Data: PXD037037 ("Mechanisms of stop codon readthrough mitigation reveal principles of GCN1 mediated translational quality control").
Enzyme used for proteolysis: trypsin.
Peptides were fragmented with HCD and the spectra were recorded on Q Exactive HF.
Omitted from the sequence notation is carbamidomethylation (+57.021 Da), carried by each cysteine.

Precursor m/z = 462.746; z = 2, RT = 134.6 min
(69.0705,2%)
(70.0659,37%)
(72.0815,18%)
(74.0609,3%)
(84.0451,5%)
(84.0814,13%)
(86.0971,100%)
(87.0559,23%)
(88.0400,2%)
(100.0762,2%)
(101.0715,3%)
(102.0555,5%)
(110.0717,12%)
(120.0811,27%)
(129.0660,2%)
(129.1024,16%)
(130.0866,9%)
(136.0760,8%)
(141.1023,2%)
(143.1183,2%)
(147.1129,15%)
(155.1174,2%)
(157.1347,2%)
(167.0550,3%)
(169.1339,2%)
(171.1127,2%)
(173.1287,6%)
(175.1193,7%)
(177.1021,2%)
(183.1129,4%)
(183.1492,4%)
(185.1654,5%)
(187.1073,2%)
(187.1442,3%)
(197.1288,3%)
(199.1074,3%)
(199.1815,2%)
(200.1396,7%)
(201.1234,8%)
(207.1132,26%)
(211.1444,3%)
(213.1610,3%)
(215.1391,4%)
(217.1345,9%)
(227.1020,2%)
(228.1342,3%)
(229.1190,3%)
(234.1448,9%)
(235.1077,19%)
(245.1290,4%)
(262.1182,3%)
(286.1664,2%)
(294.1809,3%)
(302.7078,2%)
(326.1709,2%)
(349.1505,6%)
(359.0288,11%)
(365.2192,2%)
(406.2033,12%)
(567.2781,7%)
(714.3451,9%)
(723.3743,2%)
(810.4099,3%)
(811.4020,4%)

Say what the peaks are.
m/z 147.1129: y1
m/z 234.1448: y2
m/z 567.2781: y5
m/z 714.3451: y6
m/z 811.4020: y7
m/z 406.2033: y7 2+
m/z 211.1444: b2
m/z 129.1024: y1-H2O
m/z 130.0866: y1-NH3
m/z 183.1492: a2
m/z 217.1345: int. PF-CO
m/z 245.1290: int. PF
m/z 70.0659: Imm-P
m/z 84.0451: Imm-E-H2O
m/z 84.0814: Imm-K-NH3
m/z 86.0971: Imm-L/I
m/z 102.0555: Imm-E
m/z 120.0811: Imm-F

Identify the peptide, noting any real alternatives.
* IPFGFESK	95%

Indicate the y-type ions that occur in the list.
y1, y2, y5, y6 and y7.